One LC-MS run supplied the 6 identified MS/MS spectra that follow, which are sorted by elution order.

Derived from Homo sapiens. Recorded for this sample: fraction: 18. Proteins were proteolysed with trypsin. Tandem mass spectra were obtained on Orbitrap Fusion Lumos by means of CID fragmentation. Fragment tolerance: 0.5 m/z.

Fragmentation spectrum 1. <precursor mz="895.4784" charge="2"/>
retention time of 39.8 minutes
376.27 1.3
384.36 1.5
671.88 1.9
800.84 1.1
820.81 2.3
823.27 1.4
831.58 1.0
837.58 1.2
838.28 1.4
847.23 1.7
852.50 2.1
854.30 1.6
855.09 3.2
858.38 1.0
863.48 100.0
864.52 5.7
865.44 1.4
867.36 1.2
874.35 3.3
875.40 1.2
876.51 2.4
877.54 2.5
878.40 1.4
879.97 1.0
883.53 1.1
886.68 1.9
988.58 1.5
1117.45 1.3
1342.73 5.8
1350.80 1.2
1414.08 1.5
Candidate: [TMT6plex]-M[Oxidation]APQENQLQEK[TMT6plex] (90%)
Modified residues: a TMT 6/10/11-plex tag on the N-terminus, oxidation on M1 and a TMT 6/10/11-plex tag on K11; Chemical formula: C70[13C]8H130N18[15N]2O25S
Fragment matches:
874.35,y(5)
875.40,y(5) isotope
1342.73,y(9)

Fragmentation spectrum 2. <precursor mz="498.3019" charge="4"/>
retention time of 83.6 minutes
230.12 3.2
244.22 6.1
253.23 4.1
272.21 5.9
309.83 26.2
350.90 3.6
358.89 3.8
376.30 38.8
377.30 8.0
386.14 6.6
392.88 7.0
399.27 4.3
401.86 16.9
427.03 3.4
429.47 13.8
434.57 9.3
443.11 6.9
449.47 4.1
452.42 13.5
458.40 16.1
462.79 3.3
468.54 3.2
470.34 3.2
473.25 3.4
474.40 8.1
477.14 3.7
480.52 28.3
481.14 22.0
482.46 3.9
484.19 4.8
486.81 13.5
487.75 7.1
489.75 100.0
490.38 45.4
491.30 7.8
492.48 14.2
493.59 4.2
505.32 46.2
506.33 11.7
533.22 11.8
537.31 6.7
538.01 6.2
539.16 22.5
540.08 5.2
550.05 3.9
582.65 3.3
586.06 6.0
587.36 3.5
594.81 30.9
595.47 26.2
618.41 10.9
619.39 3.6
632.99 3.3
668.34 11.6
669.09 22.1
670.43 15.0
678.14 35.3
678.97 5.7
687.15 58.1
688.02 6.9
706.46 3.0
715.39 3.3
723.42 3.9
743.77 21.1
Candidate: [TMT6plex]-MLIEK[TMT6plex]DPSLEK[TMT6plex] (98%)
Modified residues: a TMT 6/10/11-plex tag on the N-terminus, a TMT 6/10/11-plex tag on K5 and a TMT 6/10/11-plex tag on K11; Chemical formula: C81[13C]12H159N16[15N]3O25S
Fragment matches:
309.83,y(3)++
376.30,y(1)
377.30,y(1) isotope
401.86,y(5)++
474.40,b(2)
505.32,y(2)
506.33,y(2) isotope
587.36,b(3)
594.81,b(6)++
618.41,y(3)
619.39,y(3) isotope
678.14,b(8)-H2O++
687.15,b(8)++
743.77,b(9)++

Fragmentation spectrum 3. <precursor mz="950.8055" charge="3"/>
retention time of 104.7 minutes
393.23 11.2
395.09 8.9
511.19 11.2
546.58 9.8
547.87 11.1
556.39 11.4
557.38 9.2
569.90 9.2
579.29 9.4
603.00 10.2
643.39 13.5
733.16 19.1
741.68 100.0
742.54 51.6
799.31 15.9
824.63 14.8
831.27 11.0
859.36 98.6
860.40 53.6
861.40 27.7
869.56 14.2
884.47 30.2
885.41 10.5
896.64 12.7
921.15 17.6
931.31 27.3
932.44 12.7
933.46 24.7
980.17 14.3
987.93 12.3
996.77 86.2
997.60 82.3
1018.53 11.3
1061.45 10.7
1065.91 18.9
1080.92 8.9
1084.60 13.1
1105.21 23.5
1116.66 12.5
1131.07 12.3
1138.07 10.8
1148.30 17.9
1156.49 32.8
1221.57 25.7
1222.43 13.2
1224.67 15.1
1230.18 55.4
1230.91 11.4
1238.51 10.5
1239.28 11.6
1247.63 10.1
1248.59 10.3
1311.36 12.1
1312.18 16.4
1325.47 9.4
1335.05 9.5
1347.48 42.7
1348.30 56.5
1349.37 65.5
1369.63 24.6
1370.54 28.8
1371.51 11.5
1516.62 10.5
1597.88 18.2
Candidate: [TMT6plex]-YYSSEPQAVDFLEC[Carbamidomethyl]AEEARK[TMT6plex] (99%)
Modified residues: a TMT 6/10/11-plex tag on the N-terminus, carbamidomethylation on C14 and a TMT 6/10/11-plex tag on K20; Chemical formula: C120[13C]8H194N28[15N]2O41S
Fragment matches:
393.23,b(1)
556.39,b(2)
643.39,b(3)
741.68,y(10)++
799.31,y(11)++
859.36,b(5)
860.40,b(5) isotope
996.77,y(15)++
1061.45,y(16)++
1084.60,b(7)
1148.30,y(18)++
1221.57,y(8)
1222.43,y(8) isotope
1238.51,b(19)++
1369.63,b(10)
1516.62,b(11)

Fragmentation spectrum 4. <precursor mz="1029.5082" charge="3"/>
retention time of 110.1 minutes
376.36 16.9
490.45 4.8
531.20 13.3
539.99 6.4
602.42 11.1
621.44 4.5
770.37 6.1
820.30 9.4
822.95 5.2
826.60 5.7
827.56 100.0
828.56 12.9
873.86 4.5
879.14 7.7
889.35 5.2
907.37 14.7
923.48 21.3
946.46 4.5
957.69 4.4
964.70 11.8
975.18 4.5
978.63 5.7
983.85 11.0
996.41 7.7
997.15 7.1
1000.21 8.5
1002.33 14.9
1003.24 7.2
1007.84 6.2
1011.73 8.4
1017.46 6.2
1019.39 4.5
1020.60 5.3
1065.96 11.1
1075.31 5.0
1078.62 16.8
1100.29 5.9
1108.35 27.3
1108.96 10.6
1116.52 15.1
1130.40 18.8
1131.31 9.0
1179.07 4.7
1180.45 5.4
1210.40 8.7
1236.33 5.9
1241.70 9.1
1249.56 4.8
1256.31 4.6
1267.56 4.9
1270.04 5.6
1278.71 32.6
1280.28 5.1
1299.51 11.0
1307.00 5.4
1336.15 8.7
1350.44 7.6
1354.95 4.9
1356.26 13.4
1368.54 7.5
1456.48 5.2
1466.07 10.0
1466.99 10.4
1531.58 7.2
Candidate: [TMT6plex]-WDC[Carbamidomethyl]ESIC[Carbamidomethyl]STYSNLYNHPQLIK[TMT6plex] (99%)
Modified residues: a TMT 6/10/11-plex tag on the N-terminus, carbamidomethylation on C3, carbamidomethylation on C7 and a TMT 6/10/11-plex tag on K21; Chemical formula: C131[13C]8H210N32[15N]2O41S2
Fragment matches:
376.36,y(1)
531.20,b(2)
539.99,y(7)++
602.42,y(3)
621.44,y(8)++
820.30,b(4)
827.56,y(5)
828.56,y(5) isotope
889.35,b(5)-H2O
907.37,b(5)
923.48,b(13)++
964.70,y(6)
1078.62,y(7)
1130.40,b(16)++
1179.07,b(17)++
1180.45,b(7)
1241.70,y(8)
1249.56,b(8)-H2O
1267.56,b(8)
1278.71,y(19)++
1299.51,b(19)++
1336.15,y(20)++
1356.26,b(20)++
1368.54,b(9)
1531.58,b(10)

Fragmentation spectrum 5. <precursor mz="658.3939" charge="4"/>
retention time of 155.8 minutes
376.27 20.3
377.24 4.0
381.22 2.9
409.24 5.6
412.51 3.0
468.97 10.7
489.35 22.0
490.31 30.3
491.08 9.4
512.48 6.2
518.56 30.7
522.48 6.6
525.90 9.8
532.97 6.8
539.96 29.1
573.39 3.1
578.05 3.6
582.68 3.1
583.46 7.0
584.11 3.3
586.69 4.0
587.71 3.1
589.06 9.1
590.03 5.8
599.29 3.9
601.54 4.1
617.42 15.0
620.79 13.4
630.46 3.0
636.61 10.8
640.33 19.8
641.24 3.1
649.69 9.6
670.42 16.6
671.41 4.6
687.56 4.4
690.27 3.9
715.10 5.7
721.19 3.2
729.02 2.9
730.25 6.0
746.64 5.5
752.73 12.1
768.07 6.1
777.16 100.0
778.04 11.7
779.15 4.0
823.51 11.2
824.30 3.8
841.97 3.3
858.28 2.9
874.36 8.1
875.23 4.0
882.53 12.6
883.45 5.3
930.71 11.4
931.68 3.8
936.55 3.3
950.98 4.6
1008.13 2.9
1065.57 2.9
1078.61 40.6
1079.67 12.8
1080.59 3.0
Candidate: [TMT6plex]-LIDVPDPVPALDLGQQLQLK[TMT6plex] (99%)
Modified residues: a TMT 6/10/11-plex tag on the N-terminus and a TMT 6/10/11-plex tag on K20; Chemical formula: C115[13C]8H206N26[15N]2O34
Fragment matches:
376.27,y(1)
377.24,y(1) isotope
489.35,y(2)
490.31,b(7)++
539.96,b(8)++
617.42,y(3)
636.61,y(9)++
670.42,b(4)
777.16,y(12)++
882.53,b(6)
883.45,b(6) isotope
950.98,b(16)++
1078.61,b(8)
1079.67,b(8) isotope

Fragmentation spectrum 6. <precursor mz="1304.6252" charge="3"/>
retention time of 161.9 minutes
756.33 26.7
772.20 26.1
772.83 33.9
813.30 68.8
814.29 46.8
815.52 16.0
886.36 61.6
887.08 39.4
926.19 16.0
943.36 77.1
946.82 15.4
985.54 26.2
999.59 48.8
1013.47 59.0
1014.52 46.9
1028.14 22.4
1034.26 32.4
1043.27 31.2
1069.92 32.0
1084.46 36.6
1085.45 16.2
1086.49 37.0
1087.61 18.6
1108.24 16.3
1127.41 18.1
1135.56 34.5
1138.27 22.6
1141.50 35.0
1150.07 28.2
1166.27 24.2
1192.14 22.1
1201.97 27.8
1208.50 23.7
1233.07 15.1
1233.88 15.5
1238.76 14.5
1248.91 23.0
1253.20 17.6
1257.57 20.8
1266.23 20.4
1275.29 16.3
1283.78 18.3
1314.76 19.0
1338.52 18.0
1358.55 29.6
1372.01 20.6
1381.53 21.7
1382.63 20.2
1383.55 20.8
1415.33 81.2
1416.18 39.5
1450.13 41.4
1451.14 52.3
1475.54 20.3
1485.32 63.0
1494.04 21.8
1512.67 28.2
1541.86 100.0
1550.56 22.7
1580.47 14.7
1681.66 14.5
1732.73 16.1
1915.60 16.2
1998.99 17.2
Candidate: [TMT6plex]-GVTEHYGINIDDIDLISANMENALASIGGFC[Carbamidomethyl]C[Carbamidomethyl]GR (90%)
Modified residues: a TMT 6/10/11-plex tag on the N-terminus, carbamidomethylation on C31 and carbamidomethylation on C32; Chemical formula: C163[13C]4H264N45[15N]O56S3
Fragment matches:
756.33,y(6)
772.83,b(12)++
813.30,y(7)
814.29,y(7) isotope
886.36,b(14)++
926.19,y(8)
943.36,b(15)++
999.59,b(16)++
1013.47,y(9)
1034.26,b(17)-H2O++
1043.27,b(17)++
1084.46,y(10)
1085.45,y(10) isotope
1086.49,b(8)
1087.61,b(8) isotope
1135.56,b(19)++
1192.14,b(20)-H2O++
1358.55,b(23)++
1450.13,b(25)++
1494.04,b(26)++
1550.56,b(27)++
1580.47,y(29)++